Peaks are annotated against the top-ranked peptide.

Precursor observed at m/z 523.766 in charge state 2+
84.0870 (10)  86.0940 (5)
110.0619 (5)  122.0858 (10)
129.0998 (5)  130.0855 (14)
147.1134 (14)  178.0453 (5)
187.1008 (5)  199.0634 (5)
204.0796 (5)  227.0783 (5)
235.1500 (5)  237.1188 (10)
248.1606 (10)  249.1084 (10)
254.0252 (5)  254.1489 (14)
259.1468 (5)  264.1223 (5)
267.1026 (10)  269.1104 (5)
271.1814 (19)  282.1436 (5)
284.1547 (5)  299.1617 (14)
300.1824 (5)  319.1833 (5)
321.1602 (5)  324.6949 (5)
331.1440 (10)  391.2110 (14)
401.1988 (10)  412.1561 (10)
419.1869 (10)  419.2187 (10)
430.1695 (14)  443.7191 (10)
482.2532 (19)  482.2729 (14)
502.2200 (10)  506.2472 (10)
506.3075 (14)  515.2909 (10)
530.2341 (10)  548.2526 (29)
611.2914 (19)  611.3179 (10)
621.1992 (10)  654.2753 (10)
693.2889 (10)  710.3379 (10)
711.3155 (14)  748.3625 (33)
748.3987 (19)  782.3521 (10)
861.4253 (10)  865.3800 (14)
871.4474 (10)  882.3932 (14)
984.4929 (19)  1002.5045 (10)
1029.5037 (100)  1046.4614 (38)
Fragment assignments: 86.09 is L/I immonium | 129.10 is y1-18 | 130.09 is y1-17 | 147.11 is y1 | 248.16 is y2 | 271.18 is a2 | 282.14 is b2-17 | 299.16 is b2 | 319.18 is y3 | 412.16 is internal HEY-18 | 419.22 is b3-17 | 430.17 is internal HEY | 482.25 is y4 | 548.25 is b4-17 | 611.29 is y5 | 710.34 is b5-18 | 711.32 is b5-17 | 748.36 is y6 | 782.35 is b6-17 | 861.43 is y7 | 882.39 is b7-18
Matches:
#1 [Carbamidomethyl]-QLHEYATK - 0.80

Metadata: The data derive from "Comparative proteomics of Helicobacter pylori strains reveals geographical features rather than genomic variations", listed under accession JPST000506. Experimental condition: organism: Helicobacter pylori. Protein cleavage by trypsin.